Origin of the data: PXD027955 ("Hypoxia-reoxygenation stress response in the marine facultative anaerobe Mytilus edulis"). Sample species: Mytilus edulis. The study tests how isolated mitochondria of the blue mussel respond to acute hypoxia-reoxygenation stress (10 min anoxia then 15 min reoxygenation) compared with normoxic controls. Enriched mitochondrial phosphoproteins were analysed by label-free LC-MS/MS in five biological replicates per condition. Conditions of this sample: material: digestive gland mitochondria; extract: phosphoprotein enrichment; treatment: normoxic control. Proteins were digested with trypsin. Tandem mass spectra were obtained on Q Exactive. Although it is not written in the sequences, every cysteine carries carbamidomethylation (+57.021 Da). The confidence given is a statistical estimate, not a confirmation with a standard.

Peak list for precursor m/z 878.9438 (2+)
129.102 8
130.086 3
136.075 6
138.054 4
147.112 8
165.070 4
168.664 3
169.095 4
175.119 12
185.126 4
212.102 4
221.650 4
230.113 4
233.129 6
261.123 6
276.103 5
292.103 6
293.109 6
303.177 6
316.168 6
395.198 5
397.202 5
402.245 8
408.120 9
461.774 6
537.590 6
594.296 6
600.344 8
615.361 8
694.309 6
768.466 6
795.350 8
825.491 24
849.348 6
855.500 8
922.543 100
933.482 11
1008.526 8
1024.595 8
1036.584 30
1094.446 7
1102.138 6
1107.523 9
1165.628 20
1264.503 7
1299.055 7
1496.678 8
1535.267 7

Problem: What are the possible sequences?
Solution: ALMM(ox)EENPPLNVVQR - fairly high, 95%

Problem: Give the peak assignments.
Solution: {"175.119": "y(1)", "185.126": "b(2)", "212.102": "internal-NP", "303.177": "y(2)", "316.168": "b(3)", "402.245": "y(3)", "461.774": "y(8)++", "615.361": "y(5)", "825.491": "y(7)", "922.543": "y(8)", "1036.584": "y(9)", "1165.628": "y(10)"}

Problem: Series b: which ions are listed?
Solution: b2 and b3.